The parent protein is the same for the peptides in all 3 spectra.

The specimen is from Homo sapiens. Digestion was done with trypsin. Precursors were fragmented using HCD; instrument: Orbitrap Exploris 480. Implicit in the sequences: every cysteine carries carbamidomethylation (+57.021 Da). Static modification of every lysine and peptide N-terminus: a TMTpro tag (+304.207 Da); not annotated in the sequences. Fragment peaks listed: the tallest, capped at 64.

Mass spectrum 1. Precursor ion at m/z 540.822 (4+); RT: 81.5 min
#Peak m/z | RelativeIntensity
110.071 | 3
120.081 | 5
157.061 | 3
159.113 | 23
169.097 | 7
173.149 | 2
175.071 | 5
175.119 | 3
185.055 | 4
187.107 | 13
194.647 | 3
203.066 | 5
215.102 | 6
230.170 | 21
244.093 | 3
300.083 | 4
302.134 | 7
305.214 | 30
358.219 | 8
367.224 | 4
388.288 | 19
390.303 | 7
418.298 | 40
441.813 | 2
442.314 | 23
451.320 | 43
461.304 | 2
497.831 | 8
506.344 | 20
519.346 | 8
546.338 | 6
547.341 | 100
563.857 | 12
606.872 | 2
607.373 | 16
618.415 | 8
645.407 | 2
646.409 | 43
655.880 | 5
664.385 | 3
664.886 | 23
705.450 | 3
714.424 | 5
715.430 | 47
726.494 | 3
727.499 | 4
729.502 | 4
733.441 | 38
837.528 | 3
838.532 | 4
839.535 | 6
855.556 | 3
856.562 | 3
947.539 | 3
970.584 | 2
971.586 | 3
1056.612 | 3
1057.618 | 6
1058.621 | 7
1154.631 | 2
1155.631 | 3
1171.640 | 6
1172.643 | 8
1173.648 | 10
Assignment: LEVSVDSDQKK
Chance of being right: 99%
Matched peaks:
mz,ion
159.113,int VS-CO
169.097,int VS-H2O
175.071,int DS-CO
185.055,int DS-H2O
187.107,int VS
203.066,int DS
215.102,int VD
244.093,int DQ
302.134,int SVD
305.214,whole tag
390.303,a1+
418.298,b1+
442.314,y2++
451.320,y1+
497.831,y3-NH3++
506.344,y3++
519.346,a2+
547.341,b2+
563.857,y4++
607.373,y5++
618.415,a3+
646.409,b3+
655.880,y6-H2O++
664.886,y6++
705.450,a4+
714.424,y7++
715.430,b4-H2O+
733.441,b4+
947.539,b6+

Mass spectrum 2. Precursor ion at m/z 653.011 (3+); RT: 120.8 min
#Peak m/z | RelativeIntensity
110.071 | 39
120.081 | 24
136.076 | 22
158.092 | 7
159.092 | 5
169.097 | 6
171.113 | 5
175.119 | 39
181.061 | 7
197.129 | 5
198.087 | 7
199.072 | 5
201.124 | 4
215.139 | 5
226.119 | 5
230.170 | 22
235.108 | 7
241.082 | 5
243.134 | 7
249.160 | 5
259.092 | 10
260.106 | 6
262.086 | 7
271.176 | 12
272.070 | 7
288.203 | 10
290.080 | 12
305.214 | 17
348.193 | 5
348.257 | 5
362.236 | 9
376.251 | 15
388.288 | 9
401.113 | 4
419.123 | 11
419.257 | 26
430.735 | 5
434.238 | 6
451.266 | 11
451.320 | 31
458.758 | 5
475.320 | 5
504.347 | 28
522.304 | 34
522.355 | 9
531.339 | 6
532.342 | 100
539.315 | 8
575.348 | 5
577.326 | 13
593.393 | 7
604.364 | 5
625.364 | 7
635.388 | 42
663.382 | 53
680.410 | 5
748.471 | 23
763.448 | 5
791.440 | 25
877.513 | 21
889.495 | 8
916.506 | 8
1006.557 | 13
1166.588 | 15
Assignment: GGLMQCEELIAYLR
Chance of being right: 99%
Matched peaks:
mz,ion
136.076,immonium Y
158.092,y1-NH3+
171.113,int GL
175.119,y1+
215.139,int EL-CO
235.108,int AY
241.082,int EE-H2O
243.134,int EL
259.092,int EE
260.106,int MQ
262.086,int CE-CO
271.176,y2-NH3+
272.070,int CE-H2O
288.203,y2+
290.080,int CE
305.214,whole tag
348.193,int IAY
362.236,b1+
401.113,int CEE-H2O
419.123,int CEE
419.257,b2+
434.238,y3-NH3+
451.266,y3+
504.347,a3+
522.304,y4+
532.342,b3+
635.388,y5+
663.382,b4+
748.471,y6+
763.448,a5+
791.440,b5+
877.513,y7+
1006.557,y8+
1166.588,y9+

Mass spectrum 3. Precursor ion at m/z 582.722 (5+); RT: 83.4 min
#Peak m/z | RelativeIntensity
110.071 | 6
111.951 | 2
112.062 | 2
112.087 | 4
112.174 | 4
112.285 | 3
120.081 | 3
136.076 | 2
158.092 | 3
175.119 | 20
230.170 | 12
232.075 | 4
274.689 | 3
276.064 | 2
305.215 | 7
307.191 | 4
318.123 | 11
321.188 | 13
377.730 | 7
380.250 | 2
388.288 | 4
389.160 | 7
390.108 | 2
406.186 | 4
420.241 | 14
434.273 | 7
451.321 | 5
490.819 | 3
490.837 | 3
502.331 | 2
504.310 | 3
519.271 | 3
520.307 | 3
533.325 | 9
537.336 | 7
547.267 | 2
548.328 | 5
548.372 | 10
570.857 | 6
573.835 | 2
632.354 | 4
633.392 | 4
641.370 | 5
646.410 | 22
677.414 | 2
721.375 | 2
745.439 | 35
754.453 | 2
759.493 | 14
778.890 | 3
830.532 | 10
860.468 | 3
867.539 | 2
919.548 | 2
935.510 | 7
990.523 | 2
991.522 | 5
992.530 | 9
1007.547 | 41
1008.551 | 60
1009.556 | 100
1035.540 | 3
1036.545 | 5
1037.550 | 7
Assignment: QAHILLDCGEDNVCKPK
Chance of being right: 99%
Matched peaks:
mz,ion
110.071,immonium H
274.689,y2++
305.215,whole tag
321.188,b3++
377.730,b4++
434.273,b5++
451.321,y1+
490.819,b6++
490.837,y3++
504.310,b2+
548.328,b7++
548.372,y2+
570.857,y4++
641.370,b3+
677.414,y6++
721.375,b10++
754.453,b4+
778.890,b11++
867.539,b5+
Likely also present: DILIACR, charge 2, m/z 582.84; its peaks: y1+ 175.119, y3+ 406.186, y4+ 519.271, b2+ 533.325, y5+ 632.354, b3+ 646.410, y6+ 745.439, b4+ 759.493, b5+ 830.532

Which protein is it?
Integrin alpha-V (ITGAV, P06756).

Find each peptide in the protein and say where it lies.
GGLMQCEELIAYLR (560-573), QAHILLDCGEDNVCKPK (619-635), LEVSVDSDQKK (636-646).

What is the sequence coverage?
Coverage 4% (42/1048 residues).